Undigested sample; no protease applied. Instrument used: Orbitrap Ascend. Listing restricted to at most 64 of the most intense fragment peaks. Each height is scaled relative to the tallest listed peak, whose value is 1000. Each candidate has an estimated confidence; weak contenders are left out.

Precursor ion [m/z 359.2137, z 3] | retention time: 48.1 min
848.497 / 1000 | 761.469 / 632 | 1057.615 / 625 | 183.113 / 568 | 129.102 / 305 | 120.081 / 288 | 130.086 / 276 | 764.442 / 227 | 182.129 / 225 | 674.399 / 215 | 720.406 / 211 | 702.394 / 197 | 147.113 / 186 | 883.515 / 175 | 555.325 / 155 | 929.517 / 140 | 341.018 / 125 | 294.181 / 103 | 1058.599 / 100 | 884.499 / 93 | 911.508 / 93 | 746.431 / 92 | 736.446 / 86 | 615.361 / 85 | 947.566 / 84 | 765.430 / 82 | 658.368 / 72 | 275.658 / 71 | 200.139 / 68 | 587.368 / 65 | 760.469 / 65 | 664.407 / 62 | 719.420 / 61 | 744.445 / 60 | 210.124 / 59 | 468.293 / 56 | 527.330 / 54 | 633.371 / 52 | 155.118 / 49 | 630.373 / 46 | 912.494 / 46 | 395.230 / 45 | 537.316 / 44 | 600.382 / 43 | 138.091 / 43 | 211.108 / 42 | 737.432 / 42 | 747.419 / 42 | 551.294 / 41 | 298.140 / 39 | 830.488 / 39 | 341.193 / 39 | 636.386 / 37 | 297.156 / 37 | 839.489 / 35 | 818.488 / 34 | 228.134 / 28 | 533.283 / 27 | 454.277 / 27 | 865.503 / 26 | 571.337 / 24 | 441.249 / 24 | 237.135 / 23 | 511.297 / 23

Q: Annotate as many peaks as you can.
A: y1 = 147.113, y2 = 294.181, y3 = 395.230, y5 = 664.407, y6 = 761.469, y7 = 848.497, y8 = 947.566, b2 = 228.134, b8 = 929.517, y1-H2O = 129.102, y1-NH3 = 130.086, y6-NH3 = 744.445, y7-H2O = 830.488, b2-H2O = 210.124, b2-NH3 = 211.108, b3-H2O = 297.156, b3-NH3 = 298.140, b5-NH3 = 551.294, b5-H2O²⁺ = 275.658, b7-H2O = 764.442, b7-NH3 = 765.430, b8-H2O = 911.508, b8-NH3 = 912.494, a2 = 200.139, internal-SPR = 341.193, internal-SPRI = 454.277, internal-PRIT = 468.293, internal-PRITF = 615.361, imm(F) = 120.081

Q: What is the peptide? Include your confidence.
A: QVSPRITFK 0.99

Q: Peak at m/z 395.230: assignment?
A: The ion observed at m/z 395.230 is y3. It represents the last 3 residues (TFK), charge 1+.